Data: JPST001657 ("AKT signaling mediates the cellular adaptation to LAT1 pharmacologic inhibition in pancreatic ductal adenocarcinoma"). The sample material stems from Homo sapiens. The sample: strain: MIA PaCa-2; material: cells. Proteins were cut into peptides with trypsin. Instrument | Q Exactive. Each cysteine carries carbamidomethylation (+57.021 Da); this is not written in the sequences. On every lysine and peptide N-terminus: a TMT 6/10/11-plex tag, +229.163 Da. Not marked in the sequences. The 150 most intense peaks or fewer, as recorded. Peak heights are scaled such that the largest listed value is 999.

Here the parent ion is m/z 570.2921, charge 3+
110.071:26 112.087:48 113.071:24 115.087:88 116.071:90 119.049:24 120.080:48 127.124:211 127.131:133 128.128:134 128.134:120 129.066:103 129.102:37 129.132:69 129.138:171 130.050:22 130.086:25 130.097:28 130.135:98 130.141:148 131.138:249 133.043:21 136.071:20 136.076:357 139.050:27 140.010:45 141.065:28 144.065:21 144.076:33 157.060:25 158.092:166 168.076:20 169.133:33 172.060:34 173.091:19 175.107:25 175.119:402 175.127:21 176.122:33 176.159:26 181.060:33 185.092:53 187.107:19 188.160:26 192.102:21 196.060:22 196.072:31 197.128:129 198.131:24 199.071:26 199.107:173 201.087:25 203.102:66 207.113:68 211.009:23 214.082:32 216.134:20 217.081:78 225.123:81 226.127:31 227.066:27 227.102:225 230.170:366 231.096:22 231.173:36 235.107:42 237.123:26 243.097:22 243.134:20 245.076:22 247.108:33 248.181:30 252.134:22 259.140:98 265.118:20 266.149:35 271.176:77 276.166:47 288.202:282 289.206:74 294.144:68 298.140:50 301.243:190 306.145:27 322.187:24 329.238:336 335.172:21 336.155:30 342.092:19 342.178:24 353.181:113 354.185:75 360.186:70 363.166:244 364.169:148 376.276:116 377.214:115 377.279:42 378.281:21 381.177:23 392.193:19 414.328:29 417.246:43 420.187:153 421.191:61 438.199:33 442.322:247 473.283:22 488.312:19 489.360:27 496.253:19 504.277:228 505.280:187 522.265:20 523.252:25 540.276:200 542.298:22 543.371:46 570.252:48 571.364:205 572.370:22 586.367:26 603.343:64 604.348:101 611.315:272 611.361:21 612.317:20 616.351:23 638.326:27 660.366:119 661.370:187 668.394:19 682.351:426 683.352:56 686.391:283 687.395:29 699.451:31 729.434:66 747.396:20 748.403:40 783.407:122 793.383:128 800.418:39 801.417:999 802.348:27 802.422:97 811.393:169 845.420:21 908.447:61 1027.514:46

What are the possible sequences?
- VLEDDPEAAYTTR (prob. 99%)

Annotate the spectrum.
175.12	y(1)
276.17	y(2)
377.21	y(3)
540.28	y(4)
611.32	y(5)
682.35	y(6)
811.39	y(7)
908.45	y(8)
329.24	b(1)
442.32	b(2)
686.39	b(4)
801.42	b(5)
1027.51	b(7)
158.09	y(1)-NH3
259.14	y(2)-NH3
360.19	y(3)-NH3
522.27	y(4)-H2O
523.25	y(4)-NH3
793.38	y(7)-H2O
783.41	b(5)-H2O
301.24	a(1)
414.33	a(2)
543.37	a(3)
173.09	internal EA-CO
175.11	internal TT-CO
185.09	internal TT-H2O
199.11	internal PE-CO
201.09	internal EA
203.10	internal TT
207.11	internal AY-CO
217.08	internal ED-CO
225.12	internal LE-H2O
227.07	internal ED-H2O
227.10	internal PE
235.11	internal AY
237.12	internal YT-CO
243.13	internal LE
245.08	internal ED
247.11	internal YT-H2O
265.12	internal YT
298.14	internal PEA
306.15	internal AAY
336.16	internal AYT
112.09	Imm-R-NH3
136.08	Imm-Y
230.17	tag ion
127.12	reporter
127.13	reporter
128.13	reporter
128.13	reporter
129.13	reporter
129.14	reporter
130.14	reporter
130.14	reporter
131.14	reporter
176.12	y(1) 13C
226.13	internal LE-H2O 13C
231.17	tag ion 13C
612.32	y(5) 13C
683.35	y(6) 13C
687.40	b(4) 13C
802.42	b(5) 13C

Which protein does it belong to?
Ephrin type-A receptor 3 (EPHA3, P29320), residues 770 to 782; it is shared, with other genes numbering 2.

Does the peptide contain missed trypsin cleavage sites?
No missed sites.